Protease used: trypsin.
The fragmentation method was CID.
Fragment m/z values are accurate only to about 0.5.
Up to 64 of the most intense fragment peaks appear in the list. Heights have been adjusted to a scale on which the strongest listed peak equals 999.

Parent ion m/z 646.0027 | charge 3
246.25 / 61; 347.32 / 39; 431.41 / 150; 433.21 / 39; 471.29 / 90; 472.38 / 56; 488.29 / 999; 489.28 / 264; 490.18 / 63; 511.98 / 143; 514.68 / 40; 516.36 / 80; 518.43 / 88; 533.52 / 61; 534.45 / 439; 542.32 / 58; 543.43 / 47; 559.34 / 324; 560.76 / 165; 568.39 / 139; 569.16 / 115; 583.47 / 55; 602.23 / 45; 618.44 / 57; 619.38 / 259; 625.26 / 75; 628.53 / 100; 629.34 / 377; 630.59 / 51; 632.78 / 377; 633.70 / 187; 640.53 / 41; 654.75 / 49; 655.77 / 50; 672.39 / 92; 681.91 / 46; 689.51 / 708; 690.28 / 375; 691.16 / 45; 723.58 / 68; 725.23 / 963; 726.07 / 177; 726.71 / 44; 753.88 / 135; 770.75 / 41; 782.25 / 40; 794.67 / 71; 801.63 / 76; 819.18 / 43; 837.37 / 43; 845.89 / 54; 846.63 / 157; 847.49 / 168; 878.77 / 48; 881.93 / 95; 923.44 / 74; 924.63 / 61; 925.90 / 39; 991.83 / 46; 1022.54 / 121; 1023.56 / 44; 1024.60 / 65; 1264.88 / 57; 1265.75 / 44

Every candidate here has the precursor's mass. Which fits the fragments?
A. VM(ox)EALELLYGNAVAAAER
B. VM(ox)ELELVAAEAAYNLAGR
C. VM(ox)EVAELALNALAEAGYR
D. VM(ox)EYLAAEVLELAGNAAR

(D)
Ion types: b and y; matched: 4 for A, 5 for B, 1 for C and 12 for D.

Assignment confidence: high
Fragment matches:
y2: 246.25
y4: 431.41
y5-NH3: 471.29
y5: 488.29
y5 13C: 489.28
b9++: 511.98
y6-NH3: 542.32
y6: 559.34
b10++: 568.39
b11++: 632.78
y7: 672.39
b12++: 689.51
b13++: 725.23
b14++: 753.88
b17++: 881.93
b8: 923.44
b9: 1022.54
b9 13C: 1023.56